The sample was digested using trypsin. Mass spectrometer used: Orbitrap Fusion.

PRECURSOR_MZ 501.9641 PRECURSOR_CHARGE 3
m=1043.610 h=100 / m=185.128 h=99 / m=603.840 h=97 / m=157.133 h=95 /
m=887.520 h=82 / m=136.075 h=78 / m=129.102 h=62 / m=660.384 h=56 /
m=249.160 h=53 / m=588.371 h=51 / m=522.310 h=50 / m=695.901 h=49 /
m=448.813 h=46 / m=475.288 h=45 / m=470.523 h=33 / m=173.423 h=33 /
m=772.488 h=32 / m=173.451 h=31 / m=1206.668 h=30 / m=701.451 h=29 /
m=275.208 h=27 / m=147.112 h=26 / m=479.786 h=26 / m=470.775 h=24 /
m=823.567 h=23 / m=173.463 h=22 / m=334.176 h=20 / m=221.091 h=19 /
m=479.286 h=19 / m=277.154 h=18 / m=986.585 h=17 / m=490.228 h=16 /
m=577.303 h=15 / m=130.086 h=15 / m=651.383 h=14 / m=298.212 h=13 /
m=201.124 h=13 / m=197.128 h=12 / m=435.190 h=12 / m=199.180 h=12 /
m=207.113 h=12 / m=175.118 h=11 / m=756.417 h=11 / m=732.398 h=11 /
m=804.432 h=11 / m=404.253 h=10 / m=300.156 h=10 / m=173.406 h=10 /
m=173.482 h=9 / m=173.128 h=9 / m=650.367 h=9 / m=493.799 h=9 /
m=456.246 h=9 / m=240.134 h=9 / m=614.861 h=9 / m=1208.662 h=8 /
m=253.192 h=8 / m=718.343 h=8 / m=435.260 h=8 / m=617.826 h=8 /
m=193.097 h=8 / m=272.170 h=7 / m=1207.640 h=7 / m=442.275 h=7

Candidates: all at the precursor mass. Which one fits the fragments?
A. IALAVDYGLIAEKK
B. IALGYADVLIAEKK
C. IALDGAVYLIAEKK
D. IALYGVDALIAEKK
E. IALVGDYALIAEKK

Answer: D

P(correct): 0.99
Annotated peaks: y1-18 (129.10) | y1-17 (130.09) | imm(Y) (136.08) | y1 (147.11) | a2 (157.13) | b2 (185.13) | int(YG-28) (193.10) | int(YG) (221.09) | int(LY-28) (249.16) | y2 (275.21) | int(LY) (277.15) | b3 (298.21) | int(DAL) (300.16) | int(LYG) (334.18) | y3 (404.25) | int(YGVD) (435.19) | y8-18^2+ (435.26) | y4 (475.29) | y9^2+ (493.80) | y10^2+ (522.31) | y5 (588.37) | y11^2+ (603.84) | y12-18^2+ (651.38) | y12^2+ (660.38) | y13^2+ (695.90) | y6 (701.45) | b7 (732.40) | y7 (772.49) | y8 (887.52) | y9 (986.59) | y10 (1043.61) | y11 (1206.67)